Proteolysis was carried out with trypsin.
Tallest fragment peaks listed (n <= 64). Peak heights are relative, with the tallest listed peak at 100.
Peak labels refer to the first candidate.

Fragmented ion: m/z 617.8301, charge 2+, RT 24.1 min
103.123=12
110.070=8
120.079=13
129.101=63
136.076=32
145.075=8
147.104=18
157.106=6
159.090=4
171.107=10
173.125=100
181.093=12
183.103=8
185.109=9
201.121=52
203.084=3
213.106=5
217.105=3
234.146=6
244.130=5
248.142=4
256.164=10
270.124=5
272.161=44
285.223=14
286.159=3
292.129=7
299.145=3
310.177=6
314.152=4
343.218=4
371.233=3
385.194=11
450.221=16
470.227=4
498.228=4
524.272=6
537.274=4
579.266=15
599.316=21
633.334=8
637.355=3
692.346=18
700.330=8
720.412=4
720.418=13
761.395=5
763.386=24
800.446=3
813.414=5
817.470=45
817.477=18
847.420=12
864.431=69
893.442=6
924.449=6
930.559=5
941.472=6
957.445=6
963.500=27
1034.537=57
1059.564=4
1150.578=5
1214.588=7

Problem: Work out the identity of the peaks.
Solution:
ion	m/z
y1-H2O	129.101
b2	201.121
y2	234.146
b3	272.161
b4	371.233
y4	450.221
y5	579.266
y6	692.346
y7	763.386
y8	864.431
y9	963.500
y10	1034.537

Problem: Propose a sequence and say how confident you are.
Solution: SIAVTALESESK
Posterior probability: 99%